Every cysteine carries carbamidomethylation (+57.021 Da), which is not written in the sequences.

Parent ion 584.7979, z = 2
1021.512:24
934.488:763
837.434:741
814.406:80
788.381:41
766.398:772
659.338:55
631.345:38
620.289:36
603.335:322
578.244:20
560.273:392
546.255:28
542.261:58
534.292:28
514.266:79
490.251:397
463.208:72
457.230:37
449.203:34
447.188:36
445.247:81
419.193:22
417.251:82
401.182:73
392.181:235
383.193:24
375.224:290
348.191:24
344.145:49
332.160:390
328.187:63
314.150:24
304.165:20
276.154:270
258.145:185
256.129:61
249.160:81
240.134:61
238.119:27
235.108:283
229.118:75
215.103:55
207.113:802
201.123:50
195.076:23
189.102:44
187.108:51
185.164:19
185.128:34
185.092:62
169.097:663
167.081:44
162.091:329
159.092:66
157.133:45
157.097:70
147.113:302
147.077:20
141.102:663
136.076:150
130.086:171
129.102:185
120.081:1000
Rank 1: FSPAYIDVEK (confidence 99%)
PTMs: none | Theoretical neutral mass: 1167.5812 Da | Intensity explained: 87% | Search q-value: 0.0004 | Stretches of unproven order: none
Ions assigned: 120.081 Imm-F, 129.102 y1-H2O, 130.086 y1-NH3, 136.076 Imm-Y, 141.102 int PA-CO, 147.113 y1, 157.097 int SP-CO, 167.081 int SP-H2O, 169.097 int PA, 185.092 int SP, 187.108 int DV-CO, 201.123 int ID-CO, 207.113 a2, 215.103 int DV, 229.118 int ID, 235.108 b2, 238.119 int SPA-H2O, 256.129 int SPA, 258.145 y2-H2O, 276.154 y2, 304.165 a3, 314.150 b3-H2O, 328.187 int IDV, 332.160 b3, 344.145 int DVE, 348.191 int AYI, 375.224 y3, 392.181 int YID, 419.193 int SPAY, 445.247 int PAYI, 457.230 int IDVE, 490.251 y4, 560.273 int PAYID, 603.335 y5, 659.338 int PAYIDV, 766.398 y6, 837.434 y7, 934.488 y8, 1021.512 y9

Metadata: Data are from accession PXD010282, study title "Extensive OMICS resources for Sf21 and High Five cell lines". Species in the dataset: Spodoptera frugiperda and Trichoplusia ni. Recorded for this sample: strain: Sf21; material: cells; extract: tryptic peptides, high pH reversed-phase prefractionated; method: MaxQuant Andromeda peak list, HCD FTMS. Protease: trypsin. These are deconvoluted peaks, so an ion of higher charge, the precursor included, can appear at its 1+ m/z.